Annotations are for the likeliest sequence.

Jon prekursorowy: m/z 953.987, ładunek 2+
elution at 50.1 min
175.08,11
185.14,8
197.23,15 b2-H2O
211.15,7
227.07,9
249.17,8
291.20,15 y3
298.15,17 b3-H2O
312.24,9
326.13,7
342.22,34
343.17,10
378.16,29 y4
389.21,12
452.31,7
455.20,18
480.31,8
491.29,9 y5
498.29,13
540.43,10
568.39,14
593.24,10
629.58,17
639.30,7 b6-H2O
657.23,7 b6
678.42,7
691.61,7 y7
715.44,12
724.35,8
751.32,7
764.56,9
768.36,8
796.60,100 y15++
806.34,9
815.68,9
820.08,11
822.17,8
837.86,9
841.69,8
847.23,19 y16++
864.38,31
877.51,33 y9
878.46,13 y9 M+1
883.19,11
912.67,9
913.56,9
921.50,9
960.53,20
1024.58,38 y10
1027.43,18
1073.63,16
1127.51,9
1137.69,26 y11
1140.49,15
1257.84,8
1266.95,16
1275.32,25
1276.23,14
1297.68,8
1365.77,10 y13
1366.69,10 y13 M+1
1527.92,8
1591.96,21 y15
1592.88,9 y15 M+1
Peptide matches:
* ITTPEDLIM[+15.9949]GESLLSSGK [99%]
Modified residues: oxidation on M9; Formula: C81H139N19O31S; Explained intensity: 42%; Bond coverage: 11 of 17; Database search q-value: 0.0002; Organism: Ruminiclostridium cellulolyticum; Order not shown by the fragments: I1-T2, P4-E5, G10-E11, S12-L13, S16-K18

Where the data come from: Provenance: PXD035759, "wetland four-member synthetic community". The sample: organism: Ruminiclostridium cellulolyticum + Desulfovibrio vulgaris + Methanospirillum hungatei + Methanosaeta concilii; strain: H10 + Hildenborough + JF-1 + GP6; material: cells (quad-culture cell pellet); medium: modified VM medium with 10 g/L cellulose. The proteins underwent trypsin digestion. Measured on LTQ Orbitrap Elite (HCD). Low-resolution MS/MS; allow 0.5 m/z on fragment masses.